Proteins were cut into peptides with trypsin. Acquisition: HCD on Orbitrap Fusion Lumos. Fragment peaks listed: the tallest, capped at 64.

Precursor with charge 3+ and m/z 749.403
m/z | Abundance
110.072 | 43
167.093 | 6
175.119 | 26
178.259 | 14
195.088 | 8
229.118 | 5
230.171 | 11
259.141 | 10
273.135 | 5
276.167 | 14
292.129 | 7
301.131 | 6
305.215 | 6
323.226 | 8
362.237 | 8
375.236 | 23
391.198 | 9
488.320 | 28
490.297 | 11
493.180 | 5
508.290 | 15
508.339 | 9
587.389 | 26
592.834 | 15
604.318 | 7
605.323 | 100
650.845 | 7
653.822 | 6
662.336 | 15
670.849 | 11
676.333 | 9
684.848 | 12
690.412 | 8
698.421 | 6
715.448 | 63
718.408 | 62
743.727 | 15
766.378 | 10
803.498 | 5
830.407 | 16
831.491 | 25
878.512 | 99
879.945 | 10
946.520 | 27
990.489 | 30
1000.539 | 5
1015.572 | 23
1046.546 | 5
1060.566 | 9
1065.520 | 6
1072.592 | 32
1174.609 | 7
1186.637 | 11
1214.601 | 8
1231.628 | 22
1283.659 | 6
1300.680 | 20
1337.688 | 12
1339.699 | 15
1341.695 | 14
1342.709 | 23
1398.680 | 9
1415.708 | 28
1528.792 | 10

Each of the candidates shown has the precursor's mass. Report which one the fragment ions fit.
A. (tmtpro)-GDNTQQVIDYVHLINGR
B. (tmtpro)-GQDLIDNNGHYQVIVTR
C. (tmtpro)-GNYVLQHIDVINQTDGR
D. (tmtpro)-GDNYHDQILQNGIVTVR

B
Matched fragment ions of the b and y series: 2 for A, 28 for B, 2 for C and 5 for D.

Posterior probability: 0.99
What each peak is: {"b3": 605.32, "y7": 878.51, "y6": 715.45, "b4": 718.41, "immonium H": 110.07, "y9": 1072.59, "y12": 1415.71, "y4": 488.32, "b6": 946.52, "y5": 587.39, "y1": 175.12, "b5": 831.49, "y3": 375.24, "y8": 1015.57, "b9": 1231.63, "y11": 1300.68, "b12++": 830.41, "precursor-NH3+++": 743.73, "y8++": 508.29, "y2": 276.17, "b10++": 684.85, "b2": 490.30, "y10": 1186.64, "b11++": 766.38, "y2-NH3": 259.14, "b13++": 879.95, "y13": 1528.79, "b10-NH3++": 676.33, "b7": 1060.57, "internal-YQV": 391.20, "y12-NH3": 1398.68, "a4": 690.41, "b1": 362.24, "internal-GH": 195.09, "b9-NH3": 1214.60, "y11++": 650.85, "internal-YQ": 292.13, "b8": 1174.61, "y6-NH3": 698.42, "y11-NH3": 1283.66, "internal-GH-CO": 167.09, "internal-HY": 301.13, "intact tag": 305.22, "internal-DL": 229.12, "a5": 803.50, "internal-HY-CO": 273.14}